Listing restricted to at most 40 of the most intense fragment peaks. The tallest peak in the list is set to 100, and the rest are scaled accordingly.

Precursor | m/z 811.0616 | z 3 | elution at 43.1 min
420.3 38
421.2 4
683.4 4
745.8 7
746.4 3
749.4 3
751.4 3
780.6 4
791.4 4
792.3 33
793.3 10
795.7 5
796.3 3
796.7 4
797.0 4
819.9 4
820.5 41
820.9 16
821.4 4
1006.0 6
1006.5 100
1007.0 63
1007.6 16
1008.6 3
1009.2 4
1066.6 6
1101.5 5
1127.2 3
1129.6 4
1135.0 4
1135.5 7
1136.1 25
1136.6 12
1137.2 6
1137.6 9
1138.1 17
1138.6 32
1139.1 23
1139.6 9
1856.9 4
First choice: [+304.2071]-DPC[+57.0215]DGVTC[+57.0215]RPQETC[+57.0215]K[+304.2071] [0.90]
Mods: a TMTpro tag on the N-terminus, carbamidomethylation on C3, carbamidomethylation on C8, carbamidomethylation on C14 and a TMTpro tag on K15
Calculated monoisotopic mass: 2430.1587 Da
Share of listed intensity explained: 40%
Bond coverage: 4 of 14
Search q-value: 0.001
Residues whose order the peaks leave open: P2-D4, G5-R9, P10-Q11, E12-K15
Explained peaks: 1006.5 = y14²⁺, 820.5 = y11²⁺, 420.3 = b1, 792.3 = b4 or y10²⁺, 1066.6 = y6, 796.3 = b11²⁺

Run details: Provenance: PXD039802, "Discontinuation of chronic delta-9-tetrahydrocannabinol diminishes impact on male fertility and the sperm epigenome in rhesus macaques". The biological material was derived from Macaca mulatta. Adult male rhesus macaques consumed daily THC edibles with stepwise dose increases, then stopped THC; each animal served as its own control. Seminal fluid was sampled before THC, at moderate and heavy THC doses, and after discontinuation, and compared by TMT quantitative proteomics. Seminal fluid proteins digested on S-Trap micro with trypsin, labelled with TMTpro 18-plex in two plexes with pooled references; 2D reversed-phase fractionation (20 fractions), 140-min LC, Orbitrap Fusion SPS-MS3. The sample: run type: fraction series; material: seminal fluid; mixed conditions: pre-THC, moderate THC, heavy THC and post-discontinuation samples plus pooled reference. enzyme=trypsin. For these measurements the instrument was Orbitrap Fusion. Fragment tolerance: 0.5 m/z.